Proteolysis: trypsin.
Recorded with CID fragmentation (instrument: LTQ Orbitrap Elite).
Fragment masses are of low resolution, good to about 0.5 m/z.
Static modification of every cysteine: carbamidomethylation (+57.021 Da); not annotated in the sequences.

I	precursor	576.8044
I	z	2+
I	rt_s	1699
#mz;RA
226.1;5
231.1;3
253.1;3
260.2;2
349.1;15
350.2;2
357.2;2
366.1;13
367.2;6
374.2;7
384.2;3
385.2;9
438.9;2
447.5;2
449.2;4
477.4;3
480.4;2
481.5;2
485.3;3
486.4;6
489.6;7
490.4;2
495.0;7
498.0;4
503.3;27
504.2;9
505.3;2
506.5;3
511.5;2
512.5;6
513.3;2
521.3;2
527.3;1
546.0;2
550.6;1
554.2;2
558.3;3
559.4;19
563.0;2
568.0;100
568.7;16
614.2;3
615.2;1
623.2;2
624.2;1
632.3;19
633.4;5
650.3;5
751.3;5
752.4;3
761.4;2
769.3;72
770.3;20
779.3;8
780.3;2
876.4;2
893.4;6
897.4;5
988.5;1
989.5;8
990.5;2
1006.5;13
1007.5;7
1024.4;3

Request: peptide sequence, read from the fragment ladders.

Neutral precursor mass: 1151.594 Da, from m/z 576.8044 at charge 2+.

We read the y series from the C-terminus, starting from water plus a proton (19.018):
y2 260.2: +241.2 = perhaps K/Q + L/I (order unknown)
y3 374.2: +114.0 = N
y4 503.3: +129.1 = E
y5 632.3: +129.0 = E
y6 769.3: +137.0 = H
y7 897.4: +128.1 = K/Q
From the final y ion to the full peptide (MH+): 255.2 = perhaps R + V (order unknown)

Series: b; read from: N-terminus; start: a proton (1.007):
b? 384.2: +383.2 = an unresolved gap
b? 521.3: +137.1 = H
b? 650.3: +129.0 = E
b? 779.3: +129.0 = E
b? 893.4: +114.1 = N
b? 1006.5: +113.1 = L/I
Remainder from the last b ion to MH+ minus water: 128.1 = K/Q

Sequence with mass gaps: [255.2](K/Q)HEENL(K/Q). Any L could be I.

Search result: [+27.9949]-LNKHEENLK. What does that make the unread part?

255.2 = [+27.9949]-LN (calculated 255.122)
Total: 1151.593 Da calculated, 1151.594 Da from the precursor.

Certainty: good
Peak assignments: 260.2 y2, 374.2 y3, 503.3 y4, 632.3 y5, 769.3 y6, 385.2 y6 2+, 897.4 y7, 449.2 y7 2+, 384.2 b3, 521.3 b4, 650.3 b5, 779.3 b6, 893.4 b7, 1006.5 b8, 485.3 y4-H2O, 614.2 y5-H2O, 366.1 b3-H2O, 761.4 b6-H2O, 876.4 b7-NH3, 989.5 b8-NH3, 568.0 precursor-H2O 2+, 568.7 precursor-NH3 2+, 770.3 y6 isotope, 780.3 b6 isotope, 990.5 b8-NH3 isotope, 1007.5 b8 isotope